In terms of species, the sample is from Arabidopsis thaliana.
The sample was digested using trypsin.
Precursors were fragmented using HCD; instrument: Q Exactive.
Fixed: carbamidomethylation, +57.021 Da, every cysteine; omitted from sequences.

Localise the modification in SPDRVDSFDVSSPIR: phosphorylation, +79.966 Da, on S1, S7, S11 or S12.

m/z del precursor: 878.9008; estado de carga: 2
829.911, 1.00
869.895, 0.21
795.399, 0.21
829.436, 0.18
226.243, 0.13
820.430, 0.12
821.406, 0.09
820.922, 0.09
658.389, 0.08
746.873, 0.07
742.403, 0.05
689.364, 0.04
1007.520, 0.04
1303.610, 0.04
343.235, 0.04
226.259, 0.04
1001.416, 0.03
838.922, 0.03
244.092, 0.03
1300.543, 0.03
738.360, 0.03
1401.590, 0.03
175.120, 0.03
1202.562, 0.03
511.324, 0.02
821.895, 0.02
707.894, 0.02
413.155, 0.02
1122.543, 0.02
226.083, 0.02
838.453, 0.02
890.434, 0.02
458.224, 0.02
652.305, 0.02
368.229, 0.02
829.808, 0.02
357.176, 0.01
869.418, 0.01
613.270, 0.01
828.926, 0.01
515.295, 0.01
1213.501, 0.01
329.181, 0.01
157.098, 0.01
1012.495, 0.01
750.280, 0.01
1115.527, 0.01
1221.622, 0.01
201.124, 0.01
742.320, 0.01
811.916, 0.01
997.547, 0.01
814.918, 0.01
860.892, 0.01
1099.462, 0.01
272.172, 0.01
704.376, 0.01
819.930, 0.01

y12^2 at 689.364, y13^2 at 746.873 and y14^2 at 795.399 can be matched with the modification on S1, but not with it on S7. On the basis of y6 at 658.389, y13^2 at 746.873 and y14^2 at 795.399, the site that fits is S1, not S11. On the basis of y6 at 658.389, y13^2 at 746.873 and y14^2 at 795.399, the site that fits is S1, not S12. S1 bears the modification, and the peptide is S[+79.9663]PDRVDSFDVSSPIR.

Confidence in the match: very high, 99%
Explained peaks: y1 at 175.120, y6 at 658.389, y9 at 1007.520, y10 at 1122.543, y11 at 1221.622, y12^2 at 689.364, y13^2 at 746.873, y14^2 at 795.399, b6 at 750.280, y3-NH3 at 368.229, y13-NH3^2 at 738.360, b6-H3PO4 at 652.305, b9-H3PO4 at 1001.416, prec-H3PO4^2 at 829.911, prec-H2O^2 at 869.895